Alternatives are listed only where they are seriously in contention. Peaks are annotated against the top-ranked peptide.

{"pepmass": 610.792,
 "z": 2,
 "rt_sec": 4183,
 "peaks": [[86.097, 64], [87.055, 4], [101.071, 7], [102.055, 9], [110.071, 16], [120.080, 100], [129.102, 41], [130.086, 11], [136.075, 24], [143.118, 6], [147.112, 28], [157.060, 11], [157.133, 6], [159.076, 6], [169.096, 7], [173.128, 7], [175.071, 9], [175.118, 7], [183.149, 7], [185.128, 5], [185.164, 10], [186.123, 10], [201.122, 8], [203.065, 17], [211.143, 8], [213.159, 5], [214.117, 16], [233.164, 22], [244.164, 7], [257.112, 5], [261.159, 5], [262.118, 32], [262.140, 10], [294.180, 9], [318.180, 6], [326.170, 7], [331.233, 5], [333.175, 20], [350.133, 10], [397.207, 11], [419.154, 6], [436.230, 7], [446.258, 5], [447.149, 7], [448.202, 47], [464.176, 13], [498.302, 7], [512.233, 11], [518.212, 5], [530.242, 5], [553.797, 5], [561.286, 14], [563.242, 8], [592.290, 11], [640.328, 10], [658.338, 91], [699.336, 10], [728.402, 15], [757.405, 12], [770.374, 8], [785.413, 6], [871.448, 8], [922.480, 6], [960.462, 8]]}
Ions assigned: y1 +K (147.112), y2 +D (262.140), y3 +A (333.175), y4 +D (448.202), y5 +L (561.286), y6 +P (658.338), y7 +V (757.405), y8 +N (871.448), y8++ (436.230), b2 +SD (203.065), b3 +F (350.133), b4 +N (464.176), b5 +V (563.242), y1-H2O (129.102), y1-NH3 (130.086), y6-H2O (640.328), b4-NH3 (447.149), a2 (175.071), PL-CO internal (183.149), NV-CO internal (186.123), PL internal (211.143), NV internal (214.117), FN internal (262.118), PLD internal (326.170), PLDA internal (397.207), PLDAD internal (512.233), L/I immonium (86.097), N immonium (87.055), F immonium (120.080)
Top candidate: SDFNVPLDADK
How sure: 0.99
Other possibilities: none close
Chemical formula: C53H81N13O20
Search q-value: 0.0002
Measured neutral mass: 1219.569 Da

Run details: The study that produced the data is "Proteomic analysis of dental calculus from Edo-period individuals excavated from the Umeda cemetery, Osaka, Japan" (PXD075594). Sample conditions: organism: Homo sapiens; material: dental calculus (archaeological). The proteins were cleaved with trypsin. MS instrument: Q Exactive Plus | fragmentation: HCD.